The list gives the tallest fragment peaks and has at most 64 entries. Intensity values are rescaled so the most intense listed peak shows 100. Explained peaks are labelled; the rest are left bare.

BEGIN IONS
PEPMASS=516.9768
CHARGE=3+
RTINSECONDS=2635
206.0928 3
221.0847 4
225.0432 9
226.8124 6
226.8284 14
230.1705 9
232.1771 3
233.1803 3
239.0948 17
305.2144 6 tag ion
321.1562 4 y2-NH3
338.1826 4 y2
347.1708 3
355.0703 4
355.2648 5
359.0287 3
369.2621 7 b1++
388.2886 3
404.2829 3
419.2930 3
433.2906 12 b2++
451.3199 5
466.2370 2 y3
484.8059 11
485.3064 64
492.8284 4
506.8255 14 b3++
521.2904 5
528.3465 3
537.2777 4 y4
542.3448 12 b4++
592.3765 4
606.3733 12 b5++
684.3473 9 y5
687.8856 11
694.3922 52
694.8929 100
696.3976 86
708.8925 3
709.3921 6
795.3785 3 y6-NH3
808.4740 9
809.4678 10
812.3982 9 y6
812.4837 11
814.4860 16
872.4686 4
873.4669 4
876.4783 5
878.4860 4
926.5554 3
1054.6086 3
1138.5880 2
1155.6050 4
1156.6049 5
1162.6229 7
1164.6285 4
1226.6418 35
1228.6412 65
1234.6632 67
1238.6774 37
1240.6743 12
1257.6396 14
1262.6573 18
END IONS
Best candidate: (+304.21)-K(+304.21)QFAQYR - 0.90
Mods: a TMTpro tag on the N-terminus and a TMTpro tag on K1 | Monoisotopic mass: 1547.9069 Da | Matched intensity: 11% | Bonds covered: 5 of 6 | From protein: diphosphomevalonate decarboxylase (Bd1629, Q6MMJ9) | Residues the ladder does not order: Y6-R7

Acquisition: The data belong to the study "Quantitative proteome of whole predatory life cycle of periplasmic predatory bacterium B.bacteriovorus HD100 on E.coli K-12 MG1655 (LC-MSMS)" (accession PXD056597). Taxonomy: Bdellovibrio bacteriovorus HD100. Proteolysis was carried out with trypsin. Tandem mass spectra were obtained on Orbitrap Fusion Lumos.